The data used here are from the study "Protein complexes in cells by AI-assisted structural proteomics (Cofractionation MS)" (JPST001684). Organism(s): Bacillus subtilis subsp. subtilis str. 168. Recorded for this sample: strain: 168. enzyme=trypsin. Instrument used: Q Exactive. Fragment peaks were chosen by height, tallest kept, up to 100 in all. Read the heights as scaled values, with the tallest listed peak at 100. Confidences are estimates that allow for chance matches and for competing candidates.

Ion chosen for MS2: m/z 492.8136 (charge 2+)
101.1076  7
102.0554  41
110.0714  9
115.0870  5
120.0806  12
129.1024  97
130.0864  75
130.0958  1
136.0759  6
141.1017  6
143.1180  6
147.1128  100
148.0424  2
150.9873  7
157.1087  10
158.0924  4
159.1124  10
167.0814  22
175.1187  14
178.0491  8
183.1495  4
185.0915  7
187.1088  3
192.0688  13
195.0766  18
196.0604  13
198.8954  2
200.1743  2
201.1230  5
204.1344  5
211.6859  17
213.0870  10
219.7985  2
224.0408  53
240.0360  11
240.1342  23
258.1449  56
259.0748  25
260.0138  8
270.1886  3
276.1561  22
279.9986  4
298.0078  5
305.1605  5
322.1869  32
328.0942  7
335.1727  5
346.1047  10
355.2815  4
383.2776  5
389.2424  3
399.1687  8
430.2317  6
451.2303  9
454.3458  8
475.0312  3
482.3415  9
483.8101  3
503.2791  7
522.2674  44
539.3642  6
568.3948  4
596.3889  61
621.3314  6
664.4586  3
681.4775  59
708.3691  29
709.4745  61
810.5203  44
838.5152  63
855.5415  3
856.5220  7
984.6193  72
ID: RLIVGGLEK (99%)
Modified residues: none | Share of listed intensity explained: 60% | Bond coverage: 7 of 8 | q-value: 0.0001 | Protein's organism: Bacillus subtilis | Precursor neutral mass: 983.613 Da | Residues the ladder does not order: R1-L2
Peaks accounted for: 147.1128 y1; 276.1561 y2; 389.2424 y3; 503.2791 y5; 270.1886 b2; 383.2776 b3; 482.3415 b4; 539.3642 b5; 596.3889 b6; 709.4745 b7; 838.5152 b8; 129.1024 y1-18; 130.0864 y1-17; 258.1449 y2-18; 810.5203 y8-18; 355.2815 a3; 568.3948 a6; 681.4775 a7; 483.8101 parent-18(2+); 984.6193 parent; 101.1076 imm K; 102.0554 imm E